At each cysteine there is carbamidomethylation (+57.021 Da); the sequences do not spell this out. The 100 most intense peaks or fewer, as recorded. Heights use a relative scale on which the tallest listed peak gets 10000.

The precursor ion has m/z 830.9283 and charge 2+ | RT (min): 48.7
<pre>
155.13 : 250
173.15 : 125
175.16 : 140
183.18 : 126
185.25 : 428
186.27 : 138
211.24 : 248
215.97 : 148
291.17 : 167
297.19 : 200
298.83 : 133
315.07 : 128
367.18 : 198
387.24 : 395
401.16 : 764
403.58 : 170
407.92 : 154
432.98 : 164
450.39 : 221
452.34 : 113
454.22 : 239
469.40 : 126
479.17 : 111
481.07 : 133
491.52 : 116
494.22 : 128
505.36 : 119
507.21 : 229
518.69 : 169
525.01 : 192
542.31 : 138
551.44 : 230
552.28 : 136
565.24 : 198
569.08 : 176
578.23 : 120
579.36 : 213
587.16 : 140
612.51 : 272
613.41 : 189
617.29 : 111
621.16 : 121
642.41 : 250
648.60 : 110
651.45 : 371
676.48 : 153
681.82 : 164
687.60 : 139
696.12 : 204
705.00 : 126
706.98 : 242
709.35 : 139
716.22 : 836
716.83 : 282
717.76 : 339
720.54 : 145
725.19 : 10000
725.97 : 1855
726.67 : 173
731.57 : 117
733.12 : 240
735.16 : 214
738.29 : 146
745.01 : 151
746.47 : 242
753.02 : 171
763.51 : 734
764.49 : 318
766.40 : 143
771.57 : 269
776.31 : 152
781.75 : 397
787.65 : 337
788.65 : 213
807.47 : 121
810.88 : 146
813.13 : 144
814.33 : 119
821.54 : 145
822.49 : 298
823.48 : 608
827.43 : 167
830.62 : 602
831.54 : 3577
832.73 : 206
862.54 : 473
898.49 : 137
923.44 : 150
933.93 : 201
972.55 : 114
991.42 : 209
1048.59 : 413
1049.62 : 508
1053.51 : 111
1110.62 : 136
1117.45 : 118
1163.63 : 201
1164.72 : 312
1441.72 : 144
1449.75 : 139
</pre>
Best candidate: VLPGMDGEVGKQFQR
Match probability: 99%
Modified residues: none
Elemental formula: C72H117N21O22S
Mass error: +1.1 ppm
Bonds covered: 7 of 14
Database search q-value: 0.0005
Measured neutral mass: 1659.842 Da
Identified fragments: y3 at 450.39 | y6 at 763.51 | y7 at 862.54 | y8 at 991.42 | y9 at 1048.59 | y10 at 1163.63 | y13 2+ at 725.19 | y6-NH3 at 746.47 | y13-H2O 2+ at 716.22 | a2 at 185.25 | a7 at 642.41 | y6 M+1 at 764.49

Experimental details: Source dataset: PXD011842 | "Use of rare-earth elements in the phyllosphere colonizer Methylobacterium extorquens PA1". Sample: Methylorubrum extorquens PA1. Experimental condition: strain: PA1; material: bacterial cells; setting: in planta (Arabidopsis thaliana phyllosphere). For digestion, trypsin was used. Measured on Orbitrap Fusion (HCD). The fragment scans are low resolution (about ±0.5 m/z).